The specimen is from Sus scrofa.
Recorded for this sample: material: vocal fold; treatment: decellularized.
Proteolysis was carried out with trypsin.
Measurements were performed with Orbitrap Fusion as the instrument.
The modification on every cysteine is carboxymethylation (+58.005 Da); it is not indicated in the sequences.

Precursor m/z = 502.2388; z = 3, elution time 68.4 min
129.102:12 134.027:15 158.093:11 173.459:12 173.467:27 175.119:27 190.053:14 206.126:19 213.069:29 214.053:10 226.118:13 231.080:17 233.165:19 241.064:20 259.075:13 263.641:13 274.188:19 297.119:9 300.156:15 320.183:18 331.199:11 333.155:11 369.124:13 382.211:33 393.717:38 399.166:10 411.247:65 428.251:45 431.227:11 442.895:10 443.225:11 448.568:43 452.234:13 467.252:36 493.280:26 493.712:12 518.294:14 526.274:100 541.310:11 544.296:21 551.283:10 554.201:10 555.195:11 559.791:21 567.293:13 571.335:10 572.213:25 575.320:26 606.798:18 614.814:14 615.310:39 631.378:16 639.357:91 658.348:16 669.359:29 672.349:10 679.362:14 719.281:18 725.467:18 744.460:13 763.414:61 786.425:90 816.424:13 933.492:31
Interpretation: CPQNAFFLDHVR
Probability correct: 0.99
Modified residues: only the fixed ones
Calculated mass: 1503.6929 Da
Backbone bonds with an ion: 10 of 11
Neutral mass: 1503.695 Da
Residues whose order the peaks leave open: N4-A5
Annotated peaks:
- a1, 134.027
- y1-NH3, 158.093
- y1, 175.119
- y3++, 206.126
- int(PQ), 226.118
- a2, 231.080
- b2-H2O, 241.064
- b2, 259.075
- y4++, 263.641
- y2, 274.188
- y5++, 320.183
- int(NAF), 333.155
- b3-H2O, 369.124
- y6++, 393.717
- y3, 411.247
- y11+++, 448.568
- y7++, 467.252
- y4, 526.274
- y9-NH3++, 551.283
- b5-H2O, 554.201
- y9++, 559.791
- b5, 572.213
- y10-H2O++, 614.814
- y10-NH3++, 615.310
- y5, 639.357
- y11++, 672.349
- b6, 719.281
- y6, 786.425
- y7, 933.492
Looks chimeric with: ADAKPSVFIFPPSK (3+, m/z 501.95): y3 331.199, y4 428.251, y5 575.320, b7 669.359, b8 816.424